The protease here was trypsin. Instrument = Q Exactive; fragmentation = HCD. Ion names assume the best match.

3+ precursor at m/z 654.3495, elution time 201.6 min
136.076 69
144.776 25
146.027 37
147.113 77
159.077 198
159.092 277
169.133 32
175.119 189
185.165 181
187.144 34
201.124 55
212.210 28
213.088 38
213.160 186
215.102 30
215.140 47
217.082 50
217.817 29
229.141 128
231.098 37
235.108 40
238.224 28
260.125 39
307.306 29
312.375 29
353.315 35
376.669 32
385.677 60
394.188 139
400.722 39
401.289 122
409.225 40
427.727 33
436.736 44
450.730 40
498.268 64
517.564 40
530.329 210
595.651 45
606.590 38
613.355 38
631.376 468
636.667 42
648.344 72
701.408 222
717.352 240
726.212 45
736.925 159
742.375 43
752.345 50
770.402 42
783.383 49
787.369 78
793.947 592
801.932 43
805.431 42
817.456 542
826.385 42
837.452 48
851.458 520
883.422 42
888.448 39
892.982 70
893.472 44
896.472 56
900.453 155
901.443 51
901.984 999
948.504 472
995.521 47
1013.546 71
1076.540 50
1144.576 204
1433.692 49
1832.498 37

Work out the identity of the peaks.
y(1) +R at 175.119 | y(3) +LI at 401.289 | y(4) +E at 530.329 | y(5) +T at 631.376 | y(6) +W at 817.456 | y(7) +M at 948.504 | y(11)++ at 701.408 | y(12)++ +A at 736.925 | y(13)++ +N at 793.947 | y(14)++ +D at 851.458 | y(15)++ +T at 901.984 | b(2) +SA at 159.077 | b(3) +T at 260.125 | b(8) at 787.369 | b(8)++ at 394.188 | b(9) +I at 900.453 | b(9)++ at 450.730 | b(10) +L at 1013.546 | b(11) +M at 1144.576 | y(6)-NH3++ at 400.722 | y(15)-H2O++ at 892.982 | y(15)-NH3++ at 893.472 | b(8)-NH3++ at 385.677 | b(9)-NH3 at 883.422 | b(10)-H2O at 995.521 | b(10)-H2O++ at 498.268 | precursor-H2O+++ at 648.344 | internal TE-H2O at 213.088 | internal TD at 217.082 | internal TE at 231.098 | imm. W at 159.092

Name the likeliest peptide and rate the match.
* SATDNAARILMWTELIR (confident)

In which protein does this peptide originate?
NADH dehydrogenase [ubiquinone] iron-sulfur protein 8, mitochondrial (Ndufs8, Q8K3J1), residues 52 to 68.

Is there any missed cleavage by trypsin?
Number missed: 1, directly after R8.